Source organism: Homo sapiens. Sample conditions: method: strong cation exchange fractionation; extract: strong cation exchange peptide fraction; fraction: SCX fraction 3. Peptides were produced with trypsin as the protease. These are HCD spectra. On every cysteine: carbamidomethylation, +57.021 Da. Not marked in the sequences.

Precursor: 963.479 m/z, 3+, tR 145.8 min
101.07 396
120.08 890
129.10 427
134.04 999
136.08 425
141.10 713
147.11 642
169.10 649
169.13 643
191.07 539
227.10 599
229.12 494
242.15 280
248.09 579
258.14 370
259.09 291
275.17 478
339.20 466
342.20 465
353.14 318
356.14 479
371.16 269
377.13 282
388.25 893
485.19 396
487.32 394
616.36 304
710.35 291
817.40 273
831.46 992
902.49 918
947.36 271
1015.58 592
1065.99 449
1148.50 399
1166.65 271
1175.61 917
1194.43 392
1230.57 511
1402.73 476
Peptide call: QSQTTSIASEDPLQNLCLASQEVLQK - 90%
Mods: only the fixed ones | Explained intensity: 46% | Cleavages seen: 12 of 25
Peak labels:
* 101.07 = a1
* 129.10 = y1-18
* 147.11 = y1
* 258.14 = y2-17
* 275.17 = y2
* 339.20 = internal PLQ
* 342.20 = internal EVL
* 388.25 = y3
* 487.32 = y4
* 616.36 = y5
* 817.40 = b8
* 831.46 = y7
* 902.49 = y8
* 1015.58 = y9
* 1148.50 = b11
* 1175.61 = y10
* 1402.73 = y12